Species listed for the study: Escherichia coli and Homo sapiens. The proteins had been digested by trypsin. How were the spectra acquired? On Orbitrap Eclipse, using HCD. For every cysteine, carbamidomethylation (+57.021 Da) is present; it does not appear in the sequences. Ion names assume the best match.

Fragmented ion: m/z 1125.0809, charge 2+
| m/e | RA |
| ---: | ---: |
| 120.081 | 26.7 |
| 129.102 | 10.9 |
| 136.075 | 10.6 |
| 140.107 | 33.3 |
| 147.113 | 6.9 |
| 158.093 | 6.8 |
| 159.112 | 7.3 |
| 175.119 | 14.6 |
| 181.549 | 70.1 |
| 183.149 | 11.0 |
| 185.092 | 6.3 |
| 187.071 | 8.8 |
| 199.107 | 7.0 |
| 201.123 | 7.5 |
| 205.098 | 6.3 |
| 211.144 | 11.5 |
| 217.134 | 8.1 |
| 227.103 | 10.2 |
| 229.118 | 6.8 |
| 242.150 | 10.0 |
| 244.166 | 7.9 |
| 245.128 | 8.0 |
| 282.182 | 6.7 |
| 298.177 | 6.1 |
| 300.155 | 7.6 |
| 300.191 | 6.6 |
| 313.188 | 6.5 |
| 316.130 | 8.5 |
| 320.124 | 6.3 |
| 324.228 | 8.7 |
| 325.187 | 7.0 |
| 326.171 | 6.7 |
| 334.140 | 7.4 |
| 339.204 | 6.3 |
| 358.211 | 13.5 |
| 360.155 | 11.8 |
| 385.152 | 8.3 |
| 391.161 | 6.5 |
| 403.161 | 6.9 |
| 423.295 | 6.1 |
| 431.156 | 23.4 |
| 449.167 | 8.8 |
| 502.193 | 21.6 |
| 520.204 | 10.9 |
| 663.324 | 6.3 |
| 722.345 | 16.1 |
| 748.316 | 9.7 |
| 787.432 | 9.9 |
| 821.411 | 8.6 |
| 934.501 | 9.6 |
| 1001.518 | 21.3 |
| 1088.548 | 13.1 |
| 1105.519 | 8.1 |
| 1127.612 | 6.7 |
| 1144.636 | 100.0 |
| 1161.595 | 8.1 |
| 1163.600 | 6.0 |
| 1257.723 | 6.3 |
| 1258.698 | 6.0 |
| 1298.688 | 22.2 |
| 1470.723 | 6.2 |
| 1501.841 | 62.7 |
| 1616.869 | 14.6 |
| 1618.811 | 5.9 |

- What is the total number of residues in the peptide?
  Its length is 20 residues.

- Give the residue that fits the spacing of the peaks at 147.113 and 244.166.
  The separation is 97.053, consistent with proline (P) at residue mass 97.053.

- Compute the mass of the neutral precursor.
  2248.147 Da, i.e. (m/z − 1.00728) × 2.

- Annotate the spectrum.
  1144.636  y10
1501.841  y13
120.081  imm F
431.156  b4-18
502.193  b5-18
722.345  y6
1616.869  y14
358.211  y3
360.155  DPF internal
211.144  IP internal
183.149  IP-28 internal
129.102  y1-18
520.204  b5
136.075  imm Y
748.316  b7
934.501  y8
187.071  b2
449.167  b4
324.228  IPI internal
821.411  y7
316.130  b3-18
1105.519  b10
217.134  PF-28 internal
245.128  PF internal
244.166  y2
300.155  DAL internal
201.123  LD-28 internal
334.140  b3
147.113  y1
229.118  LD internal
1127.612  y10-17
282.182  LVS-18 internal
326.171  LDP internal
300.191  LVS internal
391.161  GFDA internal
205.098  GF internal
1257.723  y11
320.124  GFD internal
423.295  PILV internal

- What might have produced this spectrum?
  EGFDALDPFIPILVSNYNPK (confident)

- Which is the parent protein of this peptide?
  Small ribosomal subunit protein mS29 (DAP3, P51398, Homo sapiens), residues 332 to 351.